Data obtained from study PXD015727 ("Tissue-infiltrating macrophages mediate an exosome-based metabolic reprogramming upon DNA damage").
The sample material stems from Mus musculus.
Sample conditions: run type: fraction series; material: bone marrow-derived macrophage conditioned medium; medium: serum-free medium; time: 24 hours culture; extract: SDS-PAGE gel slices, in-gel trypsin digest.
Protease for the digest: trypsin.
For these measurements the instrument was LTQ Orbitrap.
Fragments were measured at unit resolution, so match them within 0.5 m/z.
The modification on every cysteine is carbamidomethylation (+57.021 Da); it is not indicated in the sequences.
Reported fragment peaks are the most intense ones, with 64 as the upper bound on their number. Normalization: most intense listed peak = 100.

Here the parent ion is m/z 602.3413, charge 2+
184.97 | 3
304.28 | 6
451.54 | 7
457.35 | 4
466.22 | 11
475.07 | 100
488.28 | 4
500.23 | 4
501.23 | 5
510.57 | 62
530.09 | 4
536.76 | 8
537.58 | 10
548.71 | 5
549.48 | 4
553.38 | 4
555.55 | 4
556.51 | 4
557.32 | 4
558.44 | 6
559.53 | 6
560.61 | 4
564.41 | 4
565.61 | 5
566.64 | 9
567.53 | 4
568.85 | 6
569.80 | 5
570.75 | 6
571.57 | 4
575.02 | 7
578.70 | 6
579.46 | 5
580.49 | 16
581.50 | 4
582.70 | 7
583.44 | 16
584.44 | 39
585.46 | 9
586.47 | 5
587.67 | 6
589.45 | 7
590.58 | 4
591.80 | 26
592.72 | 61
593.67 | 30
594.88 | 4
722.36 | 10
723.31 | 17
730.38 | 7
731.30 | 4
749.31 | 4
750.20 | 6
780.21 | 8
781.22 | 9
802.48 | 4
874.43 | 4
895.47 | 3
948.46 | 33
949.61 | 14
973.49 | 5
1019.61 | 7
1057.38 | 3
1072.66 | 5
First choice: ALAPEYAKAAAK [98%]
Modifications: none
Elemental formula: C55H90N14O16
Matched intensity: 35%
Taxon: Mus musculus
Neutral mass: 1202.668 Da
Order not fixed by the main ion series: P4-E5, Y6-A7, K8-A11
Ion assignments:
b(2) 184.97
y(9)^2 475.07
y(5) 488.28
y(10)^2 510.57
y(11)^2 566.64
y(7) 722.36
y(9) 948.46
y(9) 13C 949.61
y(10) 1019.61
b(11) 1057.38